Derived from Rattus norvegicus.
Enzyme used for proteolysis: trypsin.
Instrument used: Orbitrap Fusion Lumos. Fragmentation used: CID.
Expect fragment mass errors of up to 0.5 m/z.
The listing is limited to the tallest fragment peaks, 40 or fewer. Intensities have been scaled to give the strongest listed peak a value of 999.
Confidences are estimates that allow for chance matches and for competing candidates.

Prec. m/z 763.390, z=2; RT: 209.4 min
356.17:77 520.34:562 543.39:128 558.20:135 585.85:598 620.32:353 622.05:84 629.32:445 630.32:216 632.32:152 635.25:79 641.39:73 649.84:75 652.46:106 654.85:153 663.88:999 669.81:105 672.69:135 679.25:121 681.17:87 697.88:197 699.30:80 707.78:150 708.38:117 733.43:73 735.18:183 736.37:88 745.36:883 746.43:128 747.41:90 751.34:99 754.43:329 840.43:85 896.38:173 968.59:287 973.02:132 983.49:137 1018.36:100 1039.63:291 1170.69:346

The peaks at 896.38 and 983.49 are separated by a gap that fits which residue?
It works out to 87.11, which fits serine (S) (residue mass 87.03).

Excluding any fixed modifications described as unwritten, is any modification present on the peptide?
Yes; a TMT 6/10/11-plex tag on the N-terminus.

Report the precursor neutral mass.
A neutral mass of 1524.765 Da follows from (m/z − 1.00728) × 2.

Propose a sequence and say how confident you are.
(tmt)-ELASPLQAMSSY [firm]

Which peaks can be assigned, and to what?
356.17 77 y_3
520.34 562 ?
543.39 128 b_3
558.20 135 y_5
585.85 598 ?
620.32 353 ?
622.05 84 ?
629.32 445 ?
630.32 216 ?
632.32 152 ?
635.25 79 ?
641.39 73 ?
649.84 75 ?
652.46 106 ?
654.85 153 ?
663.88 999 ?
669.81 105 ?
672.69 135 ?
679.25 121 ?
681.17 87 ?
697.88 197 ?
699.30 80 ?
707.78 150 ?
708.38 117 ?
733.43 73 ?
735.18 183 ?
736.37 88 ?
745.36 883 ?
746.43 128 ?
747.41 90 ?
751.34 99 ?
754.43 329 precursor-18(2+)
840.43 85 b_6
896.38 173 y_8
968.59 287 b_7
973.02 132 ?
983.49 137 y_9
1018.36 100 ?
1039.63 291 b_8
1170.69 346 b_9

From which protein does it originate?
Neurolysin, mitochondrial (Nln, P42676), residues 29 to 40.

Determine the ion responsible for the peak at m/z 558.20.
The m/z 558.20 peak is y_5, meaning the last 5 residues (AMSSY), charge 1+.

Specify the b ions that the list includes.
b3, b6, b7, b8 and b9.